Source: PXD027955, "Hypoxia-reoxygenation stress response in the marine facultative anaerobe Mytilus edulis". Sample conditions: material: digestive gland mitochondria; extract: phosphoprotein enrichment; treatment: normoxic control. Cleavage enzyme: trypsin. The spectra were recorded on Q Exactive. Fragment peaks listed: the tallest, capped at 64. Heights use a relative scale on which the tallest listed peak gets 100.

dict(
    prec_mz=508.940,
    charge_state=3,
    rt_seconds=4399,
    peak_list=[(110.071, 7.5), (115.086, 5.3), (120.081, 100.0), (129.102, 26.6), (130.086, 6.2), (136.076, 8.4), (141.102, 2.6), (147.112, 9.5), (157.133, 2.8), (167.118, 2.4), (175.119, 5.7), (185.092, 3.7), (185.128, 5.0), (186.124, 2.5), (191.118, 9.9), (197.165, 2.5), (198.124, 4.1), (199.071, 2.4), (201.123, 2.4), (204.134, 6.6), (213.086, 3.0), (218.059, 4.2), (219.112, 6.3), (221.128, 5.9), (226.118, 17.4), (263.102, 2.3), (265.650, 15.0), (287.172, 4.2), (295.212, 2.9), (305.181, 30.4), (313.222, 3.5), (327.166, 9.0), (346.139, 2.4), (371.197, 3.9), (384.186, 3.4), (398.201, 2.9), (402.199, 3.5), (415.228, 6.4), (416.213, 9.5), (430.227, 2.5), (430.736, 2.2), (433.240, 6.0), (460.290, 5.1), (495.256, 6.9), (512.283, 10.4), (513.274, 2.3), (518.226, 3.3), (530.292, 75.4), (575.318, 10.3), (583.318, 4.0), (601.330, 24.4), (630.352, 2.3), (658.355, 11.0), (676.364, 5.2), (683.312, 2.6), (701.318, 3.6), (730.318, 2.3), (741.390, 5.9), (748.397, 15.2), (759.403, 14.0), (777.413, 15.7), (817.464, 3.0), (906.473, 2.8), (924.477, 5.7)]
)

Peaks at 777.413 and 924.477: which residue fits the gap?
Measured gap 147.064 versus residue mass 147.068: a match to phenylalanine (F).

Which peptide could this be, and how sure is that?
KLAFDTTFAPQTGK, probability 99%

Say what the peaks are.
120.081,immonium F
530.292,y5
305.181,y3
129.102,y1-18
601.330,y6
226.118,internal PQ
777.413,b7
748.397,y7
265.650,y5^2
759.403,b7-18
658.355,b6-18
512.283,y5-18
575.318,b5
191.118,internal AF-28
416.213,y4-17
147.112,y1
327.166,internal PQT
204.134,y2
415.228,y4-18
219.112,internal AF
130.086,y1-17
433.240,y4
924.477,b8
676.364,b6
460.290,b4
185.128,internal LA
287.172,y3-18
198.124,internal PQ-28
583.318,y6-18
313.222,b3
384.186,internal PQTG
295.212,b3-18
398.201,internal APQT
157.133,internal LA-28
906.473,b8-18
186.124,y2-18
263.102,internal FD